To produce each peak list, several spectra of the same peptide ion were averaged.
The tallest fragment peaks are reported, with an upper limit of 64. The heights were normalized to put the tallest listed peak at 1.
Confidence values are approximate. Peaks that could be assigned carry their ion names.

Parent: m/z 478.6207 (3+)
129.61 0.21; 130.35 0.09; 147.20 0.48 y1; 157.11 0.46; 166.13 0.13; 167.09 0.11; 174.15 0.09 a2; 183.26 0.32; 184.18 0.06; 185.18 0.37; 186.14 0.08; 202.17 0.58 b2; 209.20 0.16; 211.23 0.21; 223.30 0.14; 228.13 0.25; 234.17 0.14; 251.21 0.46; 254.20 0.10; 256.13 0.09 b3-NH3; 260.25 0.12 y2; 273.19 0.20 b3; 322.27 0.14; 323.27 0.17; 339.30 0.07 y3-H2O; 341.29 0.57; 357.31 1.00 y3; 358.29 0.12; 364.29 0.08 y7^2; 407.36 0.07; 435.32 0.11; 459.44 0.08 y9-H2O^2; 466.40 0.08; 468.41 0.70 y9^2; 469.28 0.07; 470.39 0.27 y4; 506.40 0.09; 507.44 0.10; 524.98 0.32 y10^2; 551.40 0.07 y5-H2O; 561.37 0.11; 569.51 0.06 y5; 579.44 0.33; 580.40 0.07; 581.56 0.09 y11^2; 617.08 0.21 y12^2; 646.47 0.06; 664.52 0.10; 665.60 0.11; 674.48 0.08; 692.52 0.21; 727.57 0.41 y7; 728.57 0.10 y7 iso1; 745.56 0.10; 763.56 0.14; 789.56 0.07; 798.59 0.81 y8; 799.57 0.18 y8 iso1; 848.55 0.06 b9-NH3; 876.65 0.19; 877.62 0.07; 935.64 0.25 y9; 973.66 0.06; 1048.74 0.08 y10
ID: SNAILHAGTVLPIK [very high, 99%]
Modifications: none
Chemical formula: C65H112N18O18
Calculated monoisotopic mass: 1432.8402 Da
Matched intensity: 49%
Cleavages seen: 11 of 13

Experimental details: Source organism: Zea mays. Fragment ions were generated by HCD. Expect fragment mass errors of up to 0.5 m/z.